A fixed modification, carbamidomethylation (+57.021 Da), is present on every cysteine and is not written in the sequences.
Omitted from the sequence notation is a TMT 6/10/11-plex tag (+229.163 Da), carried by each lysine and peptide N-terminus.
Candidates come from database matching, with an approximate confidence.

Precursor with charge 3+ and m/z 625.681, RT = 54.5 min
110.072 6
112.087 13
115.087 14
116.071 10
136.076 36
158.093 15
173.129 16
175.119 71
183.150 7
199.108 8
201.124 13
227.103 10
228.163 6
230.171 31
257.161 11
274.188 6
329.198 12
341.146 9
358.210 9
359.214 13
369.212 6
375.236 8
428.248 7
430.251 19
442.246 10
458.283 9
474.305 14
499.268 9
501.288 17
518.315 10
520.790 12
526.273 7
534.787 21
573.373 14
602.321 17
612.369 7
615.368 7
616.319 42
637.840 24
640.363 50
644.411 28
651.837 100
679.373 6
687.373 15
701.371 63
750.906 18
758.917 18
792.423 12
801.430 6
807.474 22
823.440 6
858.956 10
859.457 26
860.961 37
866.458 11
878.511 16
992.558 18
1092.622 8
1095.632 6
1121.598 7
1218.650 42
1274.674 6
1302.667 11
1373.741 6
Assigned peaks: 175.119: y_1 +R | 274.188: y_2 +V | 375.236: y_3 +T | 474.305: y_4 +V | 573.373: y_5 +V | 644.411: y_6 +A | 807.474: y_7 +Y | 878.511: y_8 +A | 992.558: y_9 +N | 1121.598: y_10 +E | 1218.650: y_11 +P | 758.917: y_14^2 +AAR | 359.214: b_1 +E | 430.251: b_2 +A | 501.288: b_3 +A | 329.198: b_4^2 +R | 442.246: b_6^2 +PE | 499.268: b_7^2 +N | 534.787: b_8^2 +A | 616.319: b_9^2 +Y | 1302.667: b_10 +A | 651.837: b_10^2 | 701.371: b_11^2 +V | 750.906: b_12^2 +V | 801.430: b_13^2 +T | 158.093: y_1-17 | 257.161: y_2-17 | 358.210: y_3-17 | 679.373: y_12-17^2 | 640.363: b_4-17 | 369.212: b_5-17^2 | 866.458: b_6-17 | 526.273: b_8-17^2 | 792.423: b_13-18^2 | 1274.674: a_10 | 173.129: int. VT-28 | 199.108: int. PE-28 | 201.124: int. VT | 227.103: int. PE | 341.146: int. PEN | 112.087: imm(R-17) | 136.076: imm(Y) | 230.171: cleaved tag
What it could be:
1. EAARPENAYAVVTVR (0.99)
PTMs: only the fixed ones; Chemical formula: C79[13C]4H136N23[15N]O25; Share of listed intensity explained: 78%; Bonds covered: 14 of 14; Precursor neutral mass: 1874.021 Da; Order not shown by the fragments: none

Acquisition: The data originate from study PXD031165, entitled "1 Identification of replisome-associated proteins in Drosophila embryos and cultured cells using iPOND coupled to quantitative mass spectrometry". Origin (species): Drosophila melanogaster. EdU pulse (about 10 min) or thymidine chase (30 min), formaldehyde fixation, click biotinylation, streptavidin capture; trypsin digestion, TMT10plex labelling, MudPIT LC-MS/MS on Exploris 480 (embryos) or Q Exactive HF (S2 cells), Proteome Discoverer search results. Sample details: extract: iPOND streptavidin pull-down of EdU-labelled nascent chromatin; multiplexed conditions: EdU pulse and thymidine chase replicates. The protease here was trypsin. MS2 fragmentation method: HCD.